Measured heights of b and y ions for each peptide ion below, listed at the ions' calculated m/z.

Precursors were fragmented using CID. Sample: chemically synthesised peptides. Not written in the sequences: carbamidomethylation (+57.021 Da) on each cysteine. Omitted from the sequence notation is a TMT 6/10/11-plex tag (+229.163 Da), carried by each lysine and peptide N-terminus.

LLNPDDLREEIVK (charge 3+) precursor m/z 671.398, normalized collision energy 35
343.254(2) (b(1)), 376.276(4) (y(1)), 456.338(2) (b(2)), 475.344(3) (y(2)),
558.353(100) (y(7)++), 570.381(6) (b(3)), 583.840(2) (b(8)++), 588.428(4) (y(3)),
615.866(17) (y(8)++), 648.361(1) (b(9)++), 712.883(3) (b(10)++), 717.471(2) (y(4)),
721.906(2) (y(10)++), 769.425(1) (b(11)++), 778.928(3) (y(11)++), 782.461(9) (b(5)),
818.959(2) (b(12)++), 835.470(5) (y(12)++), 846.513(3) (y(5)), 897.488(40) (b(6))

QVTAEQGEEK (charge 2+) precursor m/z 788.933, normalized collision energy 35
358.229(75) (b(1)), 376.276(38) (y(1)), 457.297(50) (b(2)), 505.318(43) (y(2)),
558.345(40) (b(3)), 560.788(4) (y(8)++), 610.322(2) (y(9)++), 629.382(33) (b(4)),
634.361(12) (y(3)), 691.382(60) (y(4)), 758.425(84) (b(5)), 819.441(39) (y(5)),
886.483(43) (b(6)), 943.505(10) (b(7)), 948.484(43) (y(6)), 1019.521(53) (y(7)),
1072.547(39) (b(8)), 1120.568(100) (y(8)), 1201.590(37) (b(9)), 1219.637(73) (y(9))

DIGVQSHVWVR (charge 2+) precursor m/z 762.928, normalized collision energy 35
274.187(8) (y(2)), 345.197(95) (b(1)), 348.701(6) (y(5)++), 456.246(3) (y(7)++),
458.281(43) (b(2)), 460.267(33) (y(3)), 483.764(65) (b(7)++), 505.780(19) (y(8)++),
515.303(35) (b(3)), 533.298(49) (b(8)++), 534.291(14) (y(9)++), 559.335(27) (y(4)),
590.833(14) (y(10)++), 614.371(43) (b(4)), 626.338(27) (b(9)++), 675.872(68) (b(10)++),
696.394(63) (y(5)), 742.430(92) (b(5)), 783.426(46) (y(6)), 829.462(17) (b(6)),
911.485(52) (y(7)), 966.521(29) (b(7)), 1010.553(22) (y(8)), 1065.589(54) (b(8)),
1067.574(100) (y(9)), 1180.659(63) (y(10)), 1251.668(21) (b(9)), 1350.737(33) (b(10))

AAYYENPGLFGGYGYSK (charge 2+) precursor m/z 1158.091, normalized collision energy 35
372.244(9) (b(2)), 376.276(3) (y(1)), 463.308(7) (y(2)), 535.308(22) (b(3)),
626.371(4) (y(3)), 683.393(14) (y(4)), 687.866(2) (y(11)++), 698.371(21) (b(4)),
827.414(43) (b(5)), 846.456(7) (y(5)), 903.477(12) (y(6)), 941.457(79) (b(6)),
960.499(46) (y(7)), 1038.509(6) (b(7)), 1095.531(12) (b(8)), 1107.567(39) (y(8)),
1208.615(22) (b(9)), 1220.651(11) (y(9)), 1277.673(14) (y(10)), 1355.683(19) (b(10)),
1374.725(100) (y(11)), 1412.705(5) (b(11)), 1469.726(4) (b(12)), 1488.768(26) (y(12)),
1617.811(11) (y(13)), 1632.790(5) (b(13)), 1689.811(2) (b(14)), 1780.874(9) (y(14)),
1852.874(2) (b(15)), 1939.906(2) (b(16)), 1943.938(5) (y(15))

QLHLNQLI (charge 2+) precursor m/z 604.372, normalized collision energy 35
358.229(2) (b(1)), 361.232(2) (b(4)++), 418.253(11) (b(5)++), 471.313(5) (b(2)),
482.282(100) (b(6)++), 487.287(2) (y(4)), 538.824(94) (b(7)++), 608.372(4) (b(3)),
721.456(11) (b(4)), 737.430(2) (y(6)), 835.499(6) (b(5)), 963.557(1) (b(6))

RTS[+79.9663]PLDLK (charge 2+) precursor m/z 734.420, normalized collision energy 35
359.239(5) (y(4)++), 376.276(36) (y(1)), 386.271(10) (b(1)), 432.731(2) (b(5)++),
487.319(7) (b(2)), 489.360(100) (y(2)), 490.244(22) (b(6)++), 491.265(5) (y(6)++),
541.788(4) (y(7)++), 546.786(17) (b(7)++), 604.387(12) (y(3)), 654.317(15) (b(3)),
717.471(30) (y(4)), 751.370(3) (b(4)), 814.524(83) (y(5)), 864.454(10) (b(5)),
979.481(63) (b(6)), 981.522(8) (y(6)), 1082.570(6) (y(7)), 1092.565(11) (b(7))

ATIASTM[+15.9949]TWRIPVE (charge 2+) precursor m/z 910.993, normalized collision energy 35
301.207(12) (b(1)), 344.182(15) (y(3)), 402.255(15) (b(2)), 457.266(8) (y(4)),
515.339(24) (b(3)), 524.268(2) (y(8)++), 574.792(2) (y(9)++), 586.376(24) (b(4)),
613.367(19) (y(5)), 653.827(4) (y(11)++), 673.408(22) (b(5)), 682.863(40) (b(10)++),
710.369(8) (y(12)++), 739.405(44) (b(11)++), 760.893(4) (y(13)++), 774.456(16) (b(6)),
787.932(28) (b(12)++), 799.446(16) (y(6)), 837.466(100) (b(13)++), 900.494(7) (y(7)),
921.491(4) (b(7)), 1022.539(7) (b(8)), 1047.529(6) (y(8)), 1148.577(7) (y(9)),
1208.618(7) (b(9)), 1235.609(17) (y(10)), 1306.646(17) (y(11)), 1364.719(6) (b(10)),
1419.730(6) (y(12)), 1477.803(15) (b(11)), 1520.778(9) (y(13)), 1574.856(2) (b(12))

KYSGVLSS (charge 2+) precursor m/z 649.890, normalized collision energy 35
405.234(2) (y(4)), 447.776(25) (b(4)++), 497.310(64) (b(5)++), 553.852(100) (b(6)++),
587.428(5) (b(1)), 597.368(44) (b(7)++), 750.491(2) (b(2)), 837.523(2) (b(3)),
894.545(3) (b(4)), 993.613(8) (b(5)), 1106.697(3) (b(6))

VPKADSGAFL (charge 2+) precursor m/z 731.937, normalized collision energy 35
279.170(1) (y(2)), 329.239(22) (b(1)), 485.310(100) (b(5)++), 528.826(6) (b(6)++),
557.337(10) (b(7)++), 567.821(2) (y(9)++), 592.856(49) (b(8)++), 666.390(60) (b(9)++),
969.613(2) (b(5)), 1134.636(53) (y(9)), 1184.704(2) (b(8))

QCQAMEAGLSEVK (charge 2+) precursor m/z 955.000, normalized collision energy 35
358.229(24) (b(1)), 376.276(57) (y(1)), 475.344(49) (y(2)), 518.259(18) (b(2)),
604.387(23) (y(3)), 646.318(40) (b(3)), 691.419(59) (y(4)), 696.374(3) (y(11)++),
717.355(50) (b(4)), 804.503(17) (y(5)), 848.396(57) (b(5)), 861.524(77) (y(6)),
932.561(100) (y(7)), 977.438(90) (b(6)), 1048.475(52) (b(7)), 1061.604(40) (y(8)),
1105.497(29) (b(8)), 1192.645(47) (y(9)), 1218.581(44) (b(9)), 1263.682(42) (y(10)),
1305.613(21) (b(10)), 1391.740(16) (y(11)), 1434.656(46) (b(11)), 1533.724(61) (b(12)),
1551.771(45) (y(12))

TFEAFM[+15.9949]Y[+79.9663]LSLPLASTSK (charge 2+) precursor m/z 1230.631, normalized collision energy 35
376.276(8) (y(1)), 463.308(3) (y(2)), 478.286(4) (b(2)), 564.355(7) (y(3)),
607.329(17) (b(3)), 651.387(12) (y(4)), 678.366(13) (b(4)), 722.425(10) (y(5)),
825.434(12) (b(5)), 835.509(1) (y(6)), 891.951(3) (y(13)++), 927.470(4) (y(14)++),
932.561(100) (y(7)), 972.470(8) (b(6)), 1045.646(16) (y(8)), 1065.525(10) (y(16)++),
1132.677(28) (y(9)), 1215.500(11) (b(7)), 1245.762(9) (y(10)), 1328.583(19) (b(8)),
1415.616(5) (b(9)), 1488.791(6) (y(11)), 1528.700(14) (b(10)), 1635.827(5) (y(12)),
1738.836(4) (b(12)), 1782.895(4) (y(13)), 1809.874(7) (b(13)), 1853.932(5) (y(14))